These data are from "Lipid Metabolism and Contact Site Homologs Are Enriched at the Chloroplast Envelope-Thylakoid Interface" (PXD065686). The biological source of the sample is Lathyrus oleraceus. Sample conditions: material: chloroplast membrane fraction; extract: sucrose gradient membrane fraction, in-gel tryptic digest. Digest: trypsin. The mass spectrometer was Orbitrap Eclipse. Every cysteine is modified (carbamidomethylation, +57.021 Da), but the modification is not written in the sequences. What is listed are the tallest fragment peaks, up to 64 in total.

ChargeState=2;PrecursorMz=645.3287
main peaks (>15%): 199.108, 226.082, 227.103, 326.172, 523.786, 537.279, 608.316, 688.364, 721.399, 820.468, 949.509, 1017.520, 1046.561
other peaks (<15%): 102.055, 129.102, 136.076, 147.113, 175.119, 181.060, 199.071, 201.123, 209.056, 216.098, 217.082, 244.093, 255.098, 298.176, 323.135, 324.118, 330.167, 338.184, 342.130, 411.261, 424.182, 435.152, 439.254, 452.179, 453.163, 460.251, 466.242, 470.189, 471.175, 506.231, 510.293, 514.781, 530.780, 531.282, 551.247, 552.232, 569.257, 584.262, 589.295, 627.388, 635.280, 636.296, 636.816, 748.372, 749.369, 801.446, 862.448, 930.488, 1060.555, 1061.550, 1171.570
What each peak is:
721.40  y6
608.32  y5
820.47  y7
227.10  int PE
1046.56  y9
523.79  y9++
537.28  y4
326.17  int PEV
949.51  y8
199.11  int PE-CO
226.08  b2-H2O
452.18  b4-H2O
453.16  b4-NH3
244.09  b2
175.12  y1
466.24  y3
514.78  y9-H2O++
324.12  b3-NH3
551.25  b5-H2O
439.25  int PEVL
323.14  b3-H2O
470.19  b4
338.18  y2
552.23  b5-NH3
136.08  immonium Y
216.10  a2
102.06  a1
636.82  parent-NH3++
569.26  b5
510.29  int PEVLA
Possible sequences:
1. ENPEVLAAQYR (0.99)
Monoisotopic mass: 1288.6412 Da | Mass error: +1.3 ppm | Intensity explained: 74% | Cleavages seen: 9 of 10 | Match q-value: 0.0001 | From protein: CGL160/ATPI domain-containing protein (KIW84_073667, A0A9D4ZZC8) | Residues: 192-202 | Observed mass: 1288.643 Da | Order taken from the database: E1-N2